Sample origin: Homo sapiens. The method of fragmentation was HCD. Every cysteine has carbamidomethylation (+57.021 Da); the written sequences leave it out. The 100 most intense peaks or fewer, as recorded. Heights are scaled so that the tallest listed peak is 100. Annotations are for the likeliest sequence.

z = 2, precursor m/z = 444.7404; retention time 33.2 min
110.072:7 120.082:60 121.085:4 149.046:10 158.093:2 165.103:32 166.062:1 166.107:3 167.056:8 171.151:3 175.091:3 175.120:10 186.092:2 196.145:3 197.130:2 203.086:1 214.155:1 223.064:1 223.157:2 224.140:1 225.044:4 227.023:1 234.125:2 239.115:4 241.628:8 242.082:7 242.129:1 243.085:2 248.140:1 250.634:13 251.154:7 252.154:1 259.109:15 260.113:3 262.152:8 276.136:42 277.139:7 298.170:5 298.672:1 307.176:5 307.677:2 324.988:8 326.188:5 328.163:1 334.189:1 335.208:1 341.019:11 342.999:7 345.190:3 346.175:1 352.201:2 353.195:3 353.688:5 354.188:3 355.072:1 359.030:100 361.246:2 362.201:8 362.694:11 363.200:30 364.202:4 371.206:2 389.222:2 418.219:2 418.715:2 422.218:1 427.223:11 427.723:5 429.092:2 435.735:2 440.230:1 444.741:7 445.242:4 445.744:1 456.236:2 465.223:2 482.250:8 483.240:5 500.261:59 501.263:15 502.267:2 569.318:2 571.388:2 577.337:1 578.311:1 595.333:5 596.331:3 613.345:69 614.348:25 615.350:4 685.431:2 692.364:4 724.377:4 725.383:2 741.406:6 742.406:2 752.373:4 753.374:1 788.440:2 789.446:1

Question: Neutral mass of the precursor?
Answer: Taking the proton mass 1.00728 off the m/z and then multiplying by 2 gives 887.466 Da.

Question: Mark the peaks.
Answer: 175.120 (y1), 262.152 (y2), 363.200 (y3), 500.261 (y4), 250.634 (y4^2), 613.345 (y5), 307.176 (y5^2), 741.406 (y6), 371.206 (y6^2), 276.136 (b2), 389.222 (b3), 158.093 (y1-17), 345.190 (y3-18), 346.175 (y3-17), 482.250 (y4-18), 241.628 (y4-18^2), 595.333 (y5-18), 298.170 (y5-18^2), 724.377 (y6-17), 362.201 (y6-18^2), 362.694 (y6-17^2), 259.109 (b2-17), 248.140 (a2), 435.735 (precursor-18^2), 444.741 (precursor^2), 239.115 (internal-HT), 334.189 (internal-IHT-18), 352.201 (internal-IHT), 110.072 (imm H), 120.082 (imm F), 121.085 (imm F+i), 242.129 (y4-18^2+i), 260.113 (b2-17+i), 277.139 (b2+i), 298.672 (y5-18^2+i), 307.677 (y5^2+i), 364.202 (y3+i), 445.242 (precursor^2+i), 445.744 (precursor^2+2i), 501.263 (y4+i), 502.267 (y4+2i), 596.331 (y5-18+i), 614.348 (y5+i), 615.350 (y5+2i), 725.383 (y6-17+i), 742.406 (y6+i)

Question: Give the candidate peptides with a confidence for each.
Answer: FQIHTSR
Confidence in the match: 99%
Other contenders: -

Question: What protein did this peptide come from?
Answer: 26S proteasome regulatory subunit 4 (PSMC1, P62191), residues 365 to 371.